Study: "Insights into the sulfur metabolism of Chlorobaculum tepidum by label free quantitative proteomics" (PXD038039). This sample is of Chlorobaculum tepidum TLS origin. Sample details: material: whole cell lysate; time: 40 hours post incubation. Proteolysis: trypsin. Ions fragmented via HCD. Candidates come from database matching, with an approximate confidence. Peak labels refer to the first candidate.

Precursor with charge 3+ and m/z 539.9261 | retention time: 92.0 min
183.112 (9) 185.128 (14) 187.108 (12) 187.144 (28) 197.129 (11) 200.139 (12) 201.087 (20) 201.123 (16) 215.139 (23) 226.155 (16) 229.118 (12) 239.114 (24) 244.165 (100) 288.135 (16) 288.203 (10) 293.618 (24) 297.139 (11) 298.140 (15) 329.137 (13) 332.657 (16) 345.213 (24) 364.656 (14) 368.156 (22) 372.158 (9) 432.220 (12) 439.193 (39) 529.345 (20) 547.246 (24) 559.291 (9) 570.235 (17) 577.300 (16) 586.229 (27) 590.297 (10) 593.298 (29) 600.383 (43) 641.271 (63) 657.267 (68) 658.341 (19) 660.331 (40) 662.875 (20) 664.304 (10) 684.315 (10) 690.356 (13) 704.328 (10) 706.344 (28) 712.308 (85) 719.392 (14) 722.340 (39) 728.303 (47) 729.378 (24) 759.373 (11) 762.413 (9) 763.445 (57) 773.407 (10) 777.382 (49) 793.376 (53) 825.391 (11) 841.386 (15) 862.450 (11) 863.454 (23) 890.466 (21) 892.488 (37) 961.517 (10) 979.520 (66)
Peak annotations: 226.155: y2-18 | 239.114: b2 | 244.165: y2 | 293.618: b5^2 | 329.137: b6^2 | 345.213: y3 | 364.656: b7^2 | 368.156: b3 | 439.193: b4 | 559.291: y5-18 | 577.300: y5 | 586.229: b5 | 590.297: y11^2 | 657.267: b6 | 664.304: b7-64 | 706.344: y6 | 728.303: b7 | 759.373: y7-18 | 777.382: y7 | 841.386: b8 | 890.466: y8
Leading candidate: THEAM(ox)AALAETMTPK
Assignment confidence: very high
PTMs: oxidation on M5
Elemental formula: C67H112N18O24S2
Monoisotopic mass: 1616.7538 Da
Mass error: +1.6 ppm
Intensity explained: 37%
Bonds covered: 11 of 14
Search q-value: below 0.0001
From protein: Adenylylsulfate reductase, alpha subunit (apsA, Q8KE27)
Residues whose order the peaks leave open: T1-H2, T11-M12, P14-K15